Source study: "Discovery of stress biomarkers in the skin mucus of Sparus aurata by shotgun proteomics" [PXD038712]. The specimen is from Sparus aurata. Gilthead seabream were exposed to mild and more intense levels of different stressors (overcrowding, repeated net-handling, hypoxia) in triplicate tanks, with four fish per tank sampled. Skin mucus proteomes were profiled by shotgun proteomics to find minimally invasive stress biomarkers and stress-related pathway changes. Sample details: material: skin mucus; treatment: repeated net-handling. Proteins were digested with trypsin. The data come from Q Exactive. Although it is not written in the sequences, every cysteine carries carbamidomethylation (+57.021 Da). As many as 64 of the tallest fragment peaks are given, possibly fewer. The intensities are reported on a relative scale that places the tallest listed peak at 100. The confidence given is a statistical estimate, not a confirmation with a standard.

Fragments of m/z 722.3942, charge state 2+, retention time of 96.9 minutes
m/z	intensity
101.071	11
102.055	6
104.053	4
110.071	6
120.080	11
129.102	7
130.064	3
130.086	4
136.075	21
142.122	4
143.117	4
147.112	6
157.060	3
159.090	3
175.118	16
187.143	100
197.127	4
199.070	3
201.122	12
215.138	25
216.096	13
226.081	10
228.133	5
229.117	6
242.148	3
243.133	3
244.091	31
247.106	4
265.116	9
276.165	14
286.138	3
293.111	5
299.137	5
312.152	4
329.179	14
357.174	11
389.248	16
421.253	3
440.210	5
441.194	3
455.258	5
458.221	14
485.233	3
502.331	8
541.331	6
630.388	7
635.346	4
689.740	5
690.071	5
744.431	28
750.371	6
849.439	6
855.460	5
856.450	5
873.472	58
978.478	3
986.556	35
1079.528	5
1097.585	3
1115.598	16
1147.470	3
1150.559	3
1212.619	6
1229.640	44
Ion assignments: a2 = 187.143, y7 = 873.472, y10 = 1229.640, y8 = 986.556, NE internal = 244.091, y6 = 744.431, b2 = 215.138, y9 = 1115.598, y3 = 389.248, y1 = 175.118, b3 = 329.179, y2 = 276.165, b4 = 458.221, NE-CO internal = 216.096, INE internal = 357.174, imm Q = 101.071, NE-H2O internal = 226.081, y4 = 502.331, y5 = 630.388, y10-NH3 = 1212.619, imm E = 102.055, y7-H2O = 855.460, b4-H2O = 440.210, IN internal = 228.133, y7-NH3 = 856.450, b2-H2O = 197.127, b3-NH3 = 312.152, b4-NH3 = 441.194, EI internal = 243.133, y9-H2O = 1097.585, QI internal = 242.148, IENQ internal = 485.233
Call: TINEIENQILTR
Certainty: 0.99
Monoisotopic mass: 1442.7729 Da; Matched intensity: 75%; Bonds covered: 10 of 11; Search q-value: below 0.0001; From protein: Actinin, alpha 1 (ACTN1, A0A671YBY3); Taxon: Sparus aurata; Order not fixed by the main ion series: T1-I2